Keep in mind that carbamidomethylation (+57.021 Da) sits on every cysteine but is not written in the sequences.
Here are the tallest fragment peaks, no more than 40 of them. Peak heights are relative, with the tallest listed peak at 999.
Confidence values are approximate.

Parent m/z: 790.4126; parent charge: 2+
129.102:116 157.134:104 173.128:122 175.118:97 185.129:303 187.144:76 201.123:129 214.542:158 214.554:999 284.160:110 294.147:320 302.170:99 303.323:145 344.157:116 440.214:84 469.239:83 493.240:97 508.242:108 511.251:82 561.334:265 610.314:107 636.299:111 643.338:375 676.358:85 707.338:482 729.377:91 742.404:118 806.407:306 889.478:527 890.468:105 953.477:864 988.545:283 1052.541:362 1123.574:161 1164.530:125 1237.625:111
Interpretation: LAGTNAVFVAQDVM[Oxidation]K (prob. 0.99)
PTMs: oxidation on M14; Chemical formula: C69H114N18O22S; Error: +1.9 ppm; Share of listed intensity explained: 64%; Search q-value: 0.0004; Measured neutral mass: 1578.811 Da; Order not fixed by the main ion series: L1-A2, G3-T4, D12-V13, M14-K15
What each peak is:
129.102: y1-H2O
157.134: a2
185.129: b2
294.147: y2
344.157: int(AGTN)
440.214: b5-NH3
508.242: y4
511.251: b6-NH3
610.314: b7-NH3
636.299: y5
643.338: y6-CH4SO
707.338: y6
742.404: y7-CH4SO
806.407: y7
889.478: y8-CH4SO
953.477: y8
988.545: y9-CH4SO
1052.541: y9
1123.574: y10
1237.625: y11

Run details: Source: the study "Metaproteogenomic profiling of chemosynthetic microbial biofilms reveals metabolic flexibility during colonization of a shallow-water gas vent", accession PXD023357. Conditions of this sample: organism: microbial mat metagenome (Epsilon- and Gammaproteobacteria); material: filamentous microbial biofilm; setting: shallow-water marine gas vent, about 3 m depth; extract: total protein, Laemmli buffer and urea, in-gel trypsin digest; method: label-free nanoLC-MS/MS, C18, Q Exactive HF, data-dependent acquisition. enzyme=trypsin.